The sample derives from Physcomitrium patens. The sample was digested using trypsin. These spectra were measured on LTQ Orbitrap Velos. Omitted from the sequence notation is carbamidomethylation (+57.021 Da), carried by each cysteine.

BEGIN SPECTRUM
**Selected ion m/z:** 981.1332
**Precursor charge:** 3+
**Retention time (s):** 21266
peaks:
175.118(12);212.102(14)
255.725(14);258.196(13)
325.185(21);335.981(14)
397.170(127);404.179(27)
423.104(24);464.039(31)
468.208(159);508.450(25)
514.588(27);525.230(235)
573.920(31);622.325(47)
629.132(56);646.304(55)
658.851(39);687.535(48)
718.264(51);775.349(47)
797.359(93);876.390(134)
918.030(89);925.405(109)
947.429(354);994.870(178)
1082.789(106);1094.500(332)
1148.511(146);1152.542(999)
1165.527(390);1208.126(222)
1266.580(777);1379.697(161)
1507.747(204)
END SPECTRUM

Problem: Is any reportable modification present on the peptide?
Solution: Yes, the peptide bears cyclisation to pyroglutamate on the N-terminus.

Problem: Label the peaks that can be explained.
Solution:
y(1)+ +R	175.118
y(6)+	775.349
y(7)+ +T	876.390
y(8)+ +A	947.429
y(9)+ +F	1094.500
y(10)+ +A	1165.527
y(11)+ +T	1266.580
y(20)++	1152.542
b(4)+	397.170
b(5)+ +A	468.208
b(6)+ +G	525.230
y(10)-NH3+	1148.511
internal PN	212.102
internal IPN	325.185

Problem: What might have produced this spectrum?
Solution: [-17.0265]-QEVGAGIPNLGWNDQLTAFATNWANDR - very high